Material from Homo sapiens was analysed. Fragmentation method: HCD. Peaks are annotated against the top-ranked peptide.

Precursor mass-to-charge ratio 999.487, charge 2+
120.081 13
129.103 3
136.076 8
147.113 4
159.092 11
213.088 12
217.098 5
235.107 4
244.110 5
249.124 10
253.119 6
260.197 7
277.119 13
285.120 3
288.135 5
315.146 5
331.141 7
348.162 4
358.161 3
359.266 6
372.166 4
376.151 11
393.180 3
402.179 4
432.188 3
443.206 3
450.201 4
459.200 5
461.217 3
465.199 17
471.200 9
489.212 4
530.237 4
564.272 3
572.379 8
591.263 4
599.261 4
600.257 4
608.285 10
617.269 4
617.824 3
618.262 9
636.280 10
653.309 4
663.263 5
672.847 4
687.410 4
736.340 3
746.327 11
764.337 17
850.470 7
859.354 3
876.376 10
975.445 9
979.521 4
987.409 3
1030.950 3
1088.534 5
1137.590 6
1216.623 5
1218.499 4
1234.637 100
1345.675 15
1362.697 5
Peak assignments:
- 147.113: y1
- 260.197: y2
- 359.266: y3
- 572.379: y5
- 687.410: y6
- 850.470: y7
- 979.521: y8
- 1137.590: y10
- 1234.637: y11
- 617.824: y11(2+)
- 1362.697: y12
- 235.107: b2
- 393.180: b4
- 450.201: b5
- 636.280: b6
- 764.337: b7
- 129.103: y1-H2O
- 1216.623: y11-H2O
- 1345.675: y12-NH3
- 672.847: y12-H2O(2+)
- 217.098: b2-H2O
- 288.135: b3-H2O
- 432.188: b5-H2O
- 618.262: b6-H2O
- 746.327: b7-H2O
- 608.285: a6
- 736.340: a7
- 244.110: int GW
- 315.146: int WQ
- 331.141: int SGW
- 372.166: int GWQ
- 402.179: int ASGW
- 459.200: int SGWQ
- 663.263: int PGTEYD
- 120.081: imm(F)
- 136.076: imm(Y)
- 159.092: imm(W)
Possible sequences:
1) FSASGWQPGTEYDNVVLK | very high, 99%
Modified residues: none
Chemical formula: C91H132N22O29
Share of listed intensity explained: 67%
Bonds covered: 13 of 17
Protein: Docking protein 2 (DOK2, O60496)
Protein positions: 391-408
Neutral mass: 1996.959 Da
Order taken from the database: F1-S2, A3-S4, G9-T10, N14-V15